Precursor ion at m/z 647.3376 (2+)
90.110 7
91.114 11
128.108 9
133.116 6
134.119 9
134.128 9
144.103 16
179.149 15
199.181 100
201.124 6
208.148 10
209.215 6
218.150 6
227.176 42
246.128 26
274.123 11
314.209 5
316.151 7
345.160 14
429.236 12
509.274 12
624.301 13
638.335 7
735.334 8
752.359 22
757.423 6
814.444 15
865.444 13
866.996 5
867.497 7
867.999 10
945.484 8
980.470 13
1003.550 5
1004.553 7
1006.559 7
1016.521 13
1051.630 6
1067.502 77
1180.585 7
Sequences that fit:
1) ILSDIQDGSFAK: 99%
Modifications: none | Calculated mass: 1292.6612 Da | Precursor error: -0.5 ppm | Intensity explained: 60% | Cleavages seen: 8 of 11 | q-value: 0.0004 | Measured neutral mass: 1292.661 Da | Order not shown by the fragments: G8-F10, A11-K12
Interpreted peaks:
| m/z | ion |
|---|---|
| 218.150 | y2 |
| 509.274 | y5 |
| 624.301 | y6 |
| 752.359 | y7 |
| 865.444 | y8 |
| 980.470 | y9 |
| 1067.502 | y10 |
| 1180.585 | y11 |
| 227.176 | b2 |
| 314.209 | b3 |
| 429.236 | b4 |
| 201.124 | y2-NH3 |
| 735.334 | y7-NH3 |
| 199.181 | a2 |
| 638.335 | p-H2O(2+) |
| 316.151 | internal-LSD |

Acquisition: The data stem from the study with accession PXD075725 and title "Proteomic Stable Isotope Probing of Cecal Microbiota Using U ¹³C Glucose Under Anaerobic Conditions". Sample conditions: organism: mouse cecal microbiota; treatment: 100% U-13C glucose labelling; medium: deoxygenated M9 medium with 0.3 g/L sodium thioglycolate; setting: anaerobic incubation. Proteins were subjected to digestion with trypsin. Mass spectrometer Orbitrap Fusion Lumos, fragmentation HCD.